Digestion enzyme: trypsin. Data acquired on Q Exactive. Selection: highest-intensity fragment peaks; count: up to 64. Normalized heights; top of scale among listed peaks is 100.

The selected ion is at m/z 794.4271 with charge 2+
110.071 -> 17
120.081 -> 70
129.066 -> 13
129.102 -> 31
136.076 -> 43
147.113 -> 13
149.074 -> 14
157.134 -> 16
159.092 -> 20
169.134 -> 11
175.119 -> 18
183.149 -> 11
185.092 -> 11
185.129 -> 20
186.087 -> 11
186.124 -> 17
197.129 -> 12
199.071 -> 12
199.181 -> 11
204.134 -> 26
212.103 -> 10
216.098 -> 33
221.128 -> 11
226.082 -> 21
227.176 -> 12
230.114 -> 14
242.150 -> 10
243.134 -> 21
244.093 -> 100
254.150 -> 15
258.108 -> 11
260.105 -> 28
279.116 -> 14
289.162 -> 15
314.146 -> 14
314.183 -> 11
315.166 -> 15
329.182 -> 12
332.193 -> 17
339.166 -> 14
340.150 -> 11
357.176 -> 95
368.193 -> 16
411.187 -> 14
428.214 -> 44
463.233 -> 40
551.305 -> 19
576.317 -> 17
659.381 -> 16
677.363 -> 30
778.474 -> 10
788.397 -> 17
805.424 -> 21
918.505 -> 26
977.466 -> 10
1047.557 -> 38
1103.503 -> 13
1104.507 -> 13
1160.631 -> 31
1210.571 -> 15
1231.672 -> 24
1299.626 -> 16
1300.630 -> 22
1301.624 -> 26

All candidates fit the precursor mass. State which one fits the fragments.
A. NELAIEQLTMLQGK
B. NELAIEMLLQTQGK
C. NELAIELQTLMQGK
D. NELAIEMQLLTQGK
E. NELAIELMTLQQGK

Choose C, NELAIELQTLMQGK. Matched b and y fragment ions: 12 for A, 10 for B, 14 for C, 10 for D and 11 for E.

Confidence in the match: 0.99
Fragment matches: 244.093 -> b2; 357.176 -> b3; 428.214 -> b4; 463.233 -> y4; 1047.557 -> y9; 216.098 -> a2; 129.102 -> y1-18; 1160.631 -> y10; 677.363 -> y6; 260.105 -> internal MQ; 918.505 -> y8; 204.134 -> y2; 1231.672 -> y11; 805.424 -> y7; 243.134 -> internal EL; 226.082 -> b2-18; 185.129 -> internal LA; 788.397 -> y7-17; 332.193 -> y3; 576.317 -> y5; 186.124 -> y2-18; 157.134 -> internal LA-28; 315.166 -> y3-17; 411.187 -> b4-17; 339.166 -> b3-18; 230.114 -> internal QT; 147.113 -> y1; 329.182 -> a3; 340.150 -> b3-17; 186.087 -> internal QG; 314.183 -> y3-18; 212.103 -> internal QT-18; 242.150 -> internal LQ